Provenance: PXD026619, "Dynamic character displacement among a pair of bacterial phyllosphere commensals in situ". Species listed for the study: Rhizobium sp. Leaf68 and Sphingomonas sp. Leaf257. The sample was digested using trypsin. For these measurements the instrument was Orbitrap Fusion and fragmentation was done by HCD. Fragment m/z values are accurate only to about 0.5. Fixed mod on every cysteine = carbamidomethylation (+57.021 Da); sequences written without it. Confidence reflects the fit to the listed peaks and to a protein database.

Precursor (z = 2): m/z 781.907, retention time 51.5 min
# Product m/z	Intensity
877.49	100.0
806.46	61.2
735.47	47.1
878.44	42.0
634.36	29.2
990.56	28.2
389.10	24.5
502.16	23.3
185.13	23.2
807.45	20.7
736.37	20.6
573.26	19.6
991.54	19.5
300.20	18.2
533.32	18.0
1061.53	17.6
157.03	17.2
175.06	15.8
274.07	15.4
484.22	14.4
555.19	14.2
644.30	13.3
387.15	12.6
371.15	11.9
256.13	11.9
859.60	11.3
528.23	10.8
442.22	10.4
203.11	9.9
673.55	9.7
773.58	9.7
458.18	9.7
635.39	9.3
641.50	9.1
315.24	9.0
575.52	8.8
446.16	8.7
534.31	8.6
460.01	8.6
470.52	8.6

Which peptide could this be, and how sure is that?
LADSDALAATTSGTIR (almost certain)

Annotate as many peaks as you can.
157.03: y1-18 or a2
175.06: y1
185.13: b2
300.20: b3
387.15: b4
446.16: y4
484.22: b5-18
502.16: b5
533.32: y5
534.31: y5 13C
555.19: b6-18
573.26: b6
634.36: y6
635.39: y6 13C
735.47: y7
736.37: y7 13C
806.46: y8
807.45: y8 13C
877.49: y9
878.44: y9 13C
990.56: y10
991.54: y10 13C
1061.53: y11

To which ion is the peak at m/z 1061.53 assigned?
The signal at m/z 1061.53 corresponds to y11, namely the last 11 residues (ALAATTSGTIR), charge 1+.

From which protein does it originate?
Translocation and assembly module TamB C-terminal domain-containing protein (NS258_05840, A0A147JAN9, Sphingomonas sanguinis), residues 1098 to 1113; number of other genes with the same peptide: 4.

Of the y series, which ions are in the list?
y1, y4, y5, y6, y7, y8, y9, y10 and y11.